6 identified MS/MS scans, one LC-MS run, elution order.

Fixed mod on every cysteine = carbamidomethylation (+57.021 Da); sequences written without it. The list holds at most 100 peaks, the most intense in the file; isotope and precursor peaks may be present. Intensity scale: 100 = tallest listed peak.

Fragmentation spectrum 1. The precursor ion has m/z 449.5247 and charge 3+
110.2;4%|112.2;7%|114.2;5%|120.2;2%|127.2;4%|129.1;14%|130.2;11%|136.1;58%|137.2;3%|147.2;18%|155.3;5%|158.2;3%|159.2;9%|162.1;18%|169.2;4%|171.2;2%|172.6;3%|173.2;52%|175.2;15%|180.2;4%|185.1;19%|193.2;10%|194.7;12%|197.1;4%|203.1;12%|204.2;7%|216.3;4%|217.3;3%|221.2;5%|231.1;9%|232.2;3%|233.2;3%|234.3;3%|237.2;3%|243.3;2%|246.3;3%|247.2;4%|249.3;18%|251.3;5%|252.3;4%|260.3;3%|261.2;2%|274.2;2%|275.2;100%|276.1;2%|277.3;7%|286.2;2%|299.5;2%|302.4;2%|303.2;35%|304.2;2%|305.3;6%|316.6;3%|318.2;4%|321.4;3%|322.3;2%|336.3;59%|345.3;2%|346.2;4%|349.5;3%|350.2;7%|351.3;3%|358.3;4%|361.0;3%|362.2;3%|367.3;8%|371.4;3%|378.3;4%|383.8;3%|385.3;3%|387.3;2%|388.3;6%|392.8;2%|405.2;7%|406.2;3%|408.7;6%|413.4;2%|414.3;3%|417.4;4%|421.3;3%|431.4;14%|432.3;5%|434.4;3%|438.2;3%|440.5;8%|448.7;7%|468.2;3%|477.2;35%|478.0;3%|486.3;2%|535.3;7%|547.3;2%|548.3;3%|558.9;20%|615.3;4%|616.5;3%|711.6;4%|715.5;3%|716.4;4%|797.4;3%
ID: DDYGYTEDGRR, very high, 99%
Formula: C55H79N17O23 | Theoretical neutral mass: 1345.5535 Da
Matched peaks: imm. Y at 136.1, y1 at 175.2, y3(2+) at 194.7, a2 at 203.1, b2 at 231.1, y6(2+) at 367.3, y3 at 388.3, y8(2+) at 477.2, y9(2+) at 558.9

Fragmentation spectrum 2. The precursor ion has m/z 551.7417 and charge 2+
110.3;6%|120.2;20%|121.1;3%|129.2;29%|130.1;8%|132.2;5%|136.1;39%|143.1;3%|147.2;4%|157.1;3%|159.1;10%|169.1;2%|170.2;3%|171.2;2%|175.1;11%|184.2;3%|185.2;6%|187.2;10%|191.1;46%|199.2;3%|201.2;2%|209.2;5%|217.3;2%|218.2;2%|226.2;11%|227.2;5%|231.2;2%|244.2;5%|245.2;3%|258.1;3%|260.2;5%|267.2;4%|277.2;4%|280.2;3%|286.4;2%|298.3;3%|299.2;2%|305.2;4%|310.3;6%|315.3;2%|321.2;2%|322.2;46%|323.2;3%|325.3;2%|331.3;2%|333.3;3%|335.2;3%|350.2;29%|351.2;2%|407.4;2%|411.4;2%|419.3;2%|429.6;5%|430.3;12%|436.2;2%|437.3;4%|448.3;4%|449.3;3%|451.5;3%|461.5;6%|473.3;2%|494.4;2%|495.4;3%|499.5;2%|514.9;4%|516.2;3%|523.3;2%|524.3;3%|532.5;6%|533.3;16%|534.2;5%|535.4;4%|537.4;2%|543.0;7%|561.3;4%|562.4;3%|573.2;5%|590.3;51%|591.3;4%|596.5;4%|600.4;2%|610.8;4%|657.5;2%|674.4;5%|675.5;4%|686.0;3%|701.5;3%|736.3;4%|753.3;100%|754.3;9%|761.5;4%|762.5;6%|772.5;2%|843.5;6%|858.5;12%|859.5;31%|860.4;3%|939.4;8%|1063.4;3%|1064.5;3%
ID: YWYGPTCR, very high, 99%
Formula: C51H67N13O13S | Theoretical neutral mass: 1101.4702 Da
Matched peaks: y1-H2O at 157.1, imm. W at 159.1, y1 at 175.1, a2 at 322.2, y2 at 335.2, b2 at 350.2, b2 iso1 at 351.2, y3 at 436.2, y4-NH3 at 516.2, y4 at 533.3, y4 iso1 at 534.2, y5-NH3 at 573.2, y5 at 590.3, y5 iso1 at 591.3, y6-NH3 at 736.3, y6 at 753.3, y6 iso1 at 754.3, y7 at 939.4

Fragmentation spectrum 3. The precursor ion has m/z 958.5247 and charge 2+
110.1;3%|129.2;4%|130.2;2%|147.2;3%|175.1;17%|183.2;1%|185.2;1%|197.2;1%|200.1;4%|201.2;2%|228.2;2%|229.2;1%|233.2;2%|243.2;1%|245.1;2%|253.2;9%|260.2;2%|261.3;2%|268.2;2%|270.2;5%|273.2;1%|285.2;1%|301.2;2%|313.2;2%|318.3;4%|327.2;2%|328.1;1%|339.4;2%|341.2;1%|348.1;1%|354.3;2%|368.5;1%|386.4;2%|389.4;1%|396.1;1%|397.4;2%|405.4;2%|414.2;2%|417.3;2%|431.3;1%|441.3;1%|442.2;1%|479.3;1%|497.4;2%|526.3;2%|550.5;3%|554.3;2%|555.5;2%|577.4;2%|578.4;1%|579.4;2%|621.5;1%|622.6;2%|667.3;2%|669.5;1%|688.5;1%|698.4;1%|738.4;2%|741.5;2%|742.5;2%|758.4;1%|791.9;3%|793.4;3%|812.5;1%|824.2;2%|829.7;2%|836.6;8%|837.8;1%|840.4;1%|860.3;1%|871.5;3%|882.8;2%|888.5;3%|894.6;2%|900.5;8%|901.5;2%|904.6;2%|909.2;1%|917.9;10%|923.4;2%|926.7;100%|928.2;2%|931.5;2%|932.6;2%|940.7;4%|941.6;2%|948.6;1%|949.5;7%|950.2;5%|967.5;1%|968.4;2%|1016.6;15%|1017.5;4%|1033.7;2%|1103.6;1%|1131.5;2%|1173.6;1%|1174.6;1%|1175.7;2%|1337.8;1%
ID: LRPM(ox)TGLDKPVAAFLDR, very high, 99%
Formula: C85H142N24O24S | Theoretical neutral mass: 1915.0350 Da
Matched peaks: y1 at 175.1, b2-NH3 at 253.2, b2 at 270.2, y4 at 550.5, y15(2+) at 824.2, y8 at 888.5, b8 at 900.5, b8 iso1 at 901.5, precursor-H2O(2+) at 949.5, y9 at 1016.6, y9 iso1 at 1017.5

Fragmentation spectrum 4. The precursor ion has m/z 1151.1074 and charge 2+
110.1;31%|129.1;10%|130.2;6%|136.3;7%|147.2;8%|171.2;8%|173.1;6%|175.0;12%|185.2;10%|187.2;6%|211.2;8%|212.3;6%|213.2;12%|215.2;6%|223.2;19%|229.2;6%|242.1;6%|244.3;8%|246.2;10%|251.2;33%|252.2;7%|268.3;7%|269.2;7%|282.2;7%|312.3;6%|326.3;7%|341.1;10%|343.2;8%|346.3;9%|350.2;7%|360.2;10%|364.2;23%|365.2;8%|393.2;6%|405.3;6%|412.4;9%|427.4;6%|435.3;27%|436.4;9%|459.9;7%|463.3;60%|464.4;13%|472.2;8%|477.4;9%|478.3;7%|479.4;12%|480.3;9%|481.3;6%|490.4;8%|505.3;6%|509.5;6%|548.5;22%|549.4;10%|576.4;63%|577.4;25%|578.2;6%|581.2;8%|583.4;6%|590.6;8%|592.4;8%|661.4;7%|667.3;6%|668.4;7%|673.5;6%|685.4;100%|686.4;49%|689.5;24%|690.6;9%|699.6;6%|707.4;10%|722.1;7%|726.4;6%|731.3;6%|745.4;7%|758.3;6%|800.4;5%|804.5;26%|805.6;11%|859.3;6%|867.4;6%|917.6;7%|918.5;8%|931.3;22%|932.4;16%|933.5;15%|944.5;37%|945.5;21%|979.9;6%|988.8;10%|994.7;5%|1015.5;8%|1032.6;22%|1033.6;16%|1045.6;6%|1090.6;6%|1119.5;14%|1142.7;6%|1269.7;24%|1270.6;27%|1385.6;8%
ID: VLLHLIDIDPIDGSDPVENAR, very high, 99%
Formula: C101H165N27O34 | Theoretical neutral mass: 2300.2012 Da
Matched peaks: imm. H at 110.1, y1 at 175.0, a2 at 185.2, b2 at 213.2, y2-NH3 at 229.2, y2 at 246.2, b3 at 326.3, y3-NH3 at 343.2, y3 at 360.2, a4 at 435.3, b4 at 463.3, b4 iso1 at 464.4, y4-NH3 at 472.2, a5 at 548.5, b5 at 576.4, b5 iso1 at 577.4, a6 at 661.4, y6-H2O at 667.3, y6-NH3 at 668.4, y6 at 685.4, y6 iso1 at 686.4, b6 at 689.5, b6 iso1 at 690.6, y7 at 800.4, b7 at 804.5, b7 iso1 at 805.6, b8 at 917.6, y9 at 944.5, y9 iso1 at 945.5, y18(2+) at 988.8, b9 at 1032.6, b9 iso1 at 1033.6, y12 at 1269.7

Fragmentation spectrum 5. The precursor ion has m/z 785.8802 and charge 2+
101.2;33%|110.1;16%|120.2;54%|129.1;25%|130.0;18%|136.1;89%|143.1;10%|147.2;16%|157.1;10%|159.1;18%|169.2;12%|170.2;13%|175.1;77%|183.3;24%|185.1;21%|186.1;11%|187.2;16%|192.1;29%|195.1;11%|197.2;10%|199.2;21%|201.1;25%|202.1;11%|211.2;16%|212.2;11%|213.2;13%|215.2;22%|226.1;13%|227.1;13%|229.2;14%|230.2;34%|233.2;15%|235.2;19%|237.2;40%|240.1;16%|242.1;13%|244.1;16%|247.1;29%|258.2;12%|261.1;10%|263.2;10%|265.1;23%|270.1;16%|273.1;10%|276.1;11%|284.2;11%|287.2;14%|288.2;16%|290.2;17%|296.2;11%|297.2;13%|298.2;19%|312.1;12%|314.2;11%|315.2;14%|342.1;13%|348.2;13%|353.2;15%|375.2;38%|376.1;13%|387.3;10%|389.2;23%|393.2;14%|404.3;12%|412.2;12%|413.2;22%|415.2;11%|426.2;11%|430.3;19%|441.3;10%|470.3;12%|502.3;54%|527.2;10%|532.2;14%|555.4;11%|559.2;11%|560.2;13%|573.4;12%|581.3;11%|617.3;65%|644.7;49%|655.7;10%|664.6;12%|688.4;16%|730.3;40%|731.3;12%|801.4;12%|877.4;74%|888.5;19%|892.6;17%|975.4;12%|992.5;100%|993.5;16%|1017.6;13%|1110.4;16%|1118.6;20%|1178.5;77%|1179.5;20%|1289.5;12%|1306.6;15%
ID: YTQWDFIDLVDR, very high, 99%
Formula: C73H103N17O22 | Theoretical neutral mass: 1569.7464 Da
Matched peaks: imm. F at 120.2, y1-H2O at 157.1, imm. W at 159.1, y1 at 175.1, a2 at 237.2, b2-H2O at 247.1, b2 at 265.1, y2-NH3 at 273.1, y2 at 290.2, b3-H2O at 375.2, y3 at 389.2, b3 at 393.2, y4 at 502.3, y5 at 617.3, y6 at 730.3, y6 iso1 at 731.3, y7 at 877.4, y8-NH3 at 975.4, y8 at 992.5, y8 iso1 at 993.5, y9 at 1178.5, y9 iso1 at 1179.5, y10 at 1306.6

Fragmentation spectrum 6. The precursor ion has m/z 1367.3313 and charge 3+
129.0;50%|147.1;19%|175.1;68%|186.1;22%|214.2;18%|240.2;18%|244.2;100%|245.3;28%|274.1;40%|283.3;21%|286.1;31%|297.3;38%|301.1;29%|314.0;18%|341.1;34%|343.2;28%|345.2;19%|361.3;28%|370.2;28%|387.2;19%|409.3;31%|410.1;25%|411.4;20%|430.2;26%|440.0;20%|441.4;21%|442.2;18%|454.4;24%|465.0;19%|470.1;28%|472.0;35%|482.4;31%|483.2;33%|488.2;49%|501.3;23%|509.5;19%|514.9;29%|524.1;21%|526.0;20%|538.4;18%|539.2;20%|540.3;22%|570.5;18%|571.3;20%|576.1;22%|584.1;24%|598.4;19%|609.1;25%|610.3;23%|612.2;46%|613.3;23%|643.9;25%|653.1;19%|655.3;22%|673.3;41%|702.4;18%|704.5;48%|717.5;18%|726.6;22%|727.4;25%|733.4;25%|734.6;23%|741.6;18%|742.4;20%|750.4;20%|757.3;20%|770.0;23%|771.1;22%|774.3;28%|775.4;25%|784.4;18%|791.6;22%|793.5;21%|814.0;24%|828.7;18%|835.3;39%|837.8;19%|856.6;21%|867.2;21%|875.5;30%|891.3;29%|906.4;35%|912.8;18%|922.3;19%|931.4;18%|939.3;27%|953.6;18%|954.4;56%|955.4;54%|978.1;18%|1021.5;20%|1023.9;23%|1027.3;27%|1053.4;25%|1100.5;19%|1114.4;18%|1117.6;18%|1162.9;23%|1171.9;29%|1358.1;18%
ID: TGDVDGKPAAGGM(ox)LLQVMPAQNAQAEDFDHLAMLTETIK, high, 85%
Formula: C175H283N47O60S3 | Theoretical neutral mass: 4098.9701 Da
Matched peaks: y1 at 147.1, b3 at 274.1, y3 at 361.3, b5 at 488.2, b14(2+) at 643.9, b7-H2O at 655.3, b7 at 673.3, y6 at 704.5, a8 at 742.4, b17(2+) at 814.0, y7 at 835.3, y8 at 906.4, y16(2+) at 931.4, b20-H2O(2+) at 954.4

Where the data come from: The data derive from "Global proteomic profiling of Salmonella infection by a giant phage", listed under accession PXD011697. Sample organism: Salmonella phage SPN3US. Conditions of this sample: material: cells; medium: M9CA medium with glucose. The digest was prepared with trypsin. Analysis was carried out on Orbitrap Fusion Lumos. Fragment m/z values are accurate only to about 0.5.